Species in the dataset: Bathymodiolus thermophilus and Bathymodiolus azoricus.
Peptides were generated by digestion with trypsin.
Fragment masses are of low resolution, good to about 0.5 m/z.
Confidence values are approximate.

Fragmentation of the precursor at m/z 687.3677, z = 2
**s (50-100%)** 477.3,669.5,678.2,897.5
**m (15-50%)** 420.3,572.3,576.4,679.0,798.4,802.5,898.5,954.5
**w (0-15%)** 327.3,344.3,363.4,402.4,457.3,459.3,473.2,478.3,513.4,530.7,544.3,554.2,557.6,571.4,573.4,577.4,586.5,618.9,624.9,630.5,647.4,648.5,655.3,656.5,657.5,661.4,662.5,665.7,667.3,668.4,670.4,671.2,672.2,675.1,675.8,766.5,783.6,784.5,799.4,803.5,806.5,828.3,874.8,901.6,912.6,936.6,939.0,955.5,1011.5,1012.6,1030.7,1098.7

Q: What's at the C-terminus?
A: Arginine, symbol R.

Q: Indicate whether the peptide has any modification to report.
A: No modifications to list.

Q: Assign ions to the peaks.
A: b3 344.3 | y3 363.4 | y4 420.3 | y5-H2O 459.3 | b4 473.2 | y5 477.3 | y5 isotope 478.3 | a5 544.3 | b5-H2O 554.2 | b5 572.3 | y6 576.4 | y6 isotope 577.4 | b6-H2O 667.3 | precursor-H2O 2+ 678.2 | y8-H2O 784.5 | b7 798.4 | b7 isotope 799.4 | y8 802.5 | y8 isotope 803.5 | b8 897.5 | b8 isotope 898.5 | y9 901.6 | b9 954.5 | b9 isotope 955.5 | b10 1011.5 | y10 1030.7 | b11 1098.7

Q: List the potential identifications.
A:
* DIDEVIIVGGSTR | 99%

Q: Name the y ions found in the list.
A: y3, y4, y5, y6, y8, y9 and y10.